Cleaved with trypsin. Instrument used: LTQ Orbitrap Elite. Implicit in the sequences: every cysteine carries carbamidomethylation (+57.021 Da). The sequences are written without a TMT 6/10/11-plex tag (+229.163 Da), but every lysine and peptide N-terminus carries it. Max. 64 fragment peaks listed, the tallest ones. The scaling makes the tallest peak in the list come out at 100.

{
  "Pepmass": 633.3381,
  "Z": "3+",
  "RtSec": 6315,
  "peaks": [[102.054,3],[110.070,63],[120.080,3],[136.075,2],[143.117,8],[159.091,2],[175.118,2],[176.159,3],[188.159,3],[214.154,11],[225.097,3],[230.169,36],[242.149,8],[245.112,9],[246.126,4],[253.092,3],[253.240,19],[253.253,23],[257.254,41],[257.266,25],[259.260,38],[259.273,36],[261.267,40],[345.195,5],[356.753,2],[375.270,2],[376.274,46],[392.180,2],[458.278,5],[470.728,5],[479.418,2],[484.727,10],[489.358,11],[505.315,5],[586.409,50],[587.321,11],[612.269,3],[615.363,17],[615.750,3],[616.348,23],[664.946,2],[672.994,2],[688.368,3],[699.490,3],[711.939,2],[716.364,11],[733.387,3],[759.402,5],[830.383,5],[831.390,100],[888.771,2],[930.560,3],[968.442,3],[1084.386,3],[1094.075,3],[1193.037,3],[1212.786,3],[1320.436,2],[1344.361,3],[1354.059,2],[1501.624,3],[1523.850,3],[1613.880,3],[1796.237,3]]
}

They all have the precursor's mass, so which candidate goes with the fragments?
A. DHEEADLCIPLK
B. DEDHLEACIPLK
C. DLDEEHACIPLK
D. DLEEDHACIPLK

Pick D, DLEEDHACIPLK. b and y ion matches: 5 for A, 8 for B, 10 for C and 12 for D.

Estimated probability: 0.99
Fragment annotation:
* 102.05 = Imm-E
* 110.07 = Imm-H
* 225.10 = internal-DH-CO
* 230.17 = whole tag
* 253.09 = internal-DH
* 345.20 = b1
* 376.27 = y1
* 458.28 = b2
* 484.73 = b6^2
* 489.36 = y2
* 586.41 = y3
* 587.32 = b3
* 688.37 = a4
* 699.49 = y4
* 716.36 = b4
* 831.39 = b5
* 930.56 = y6
* 968.44 = b6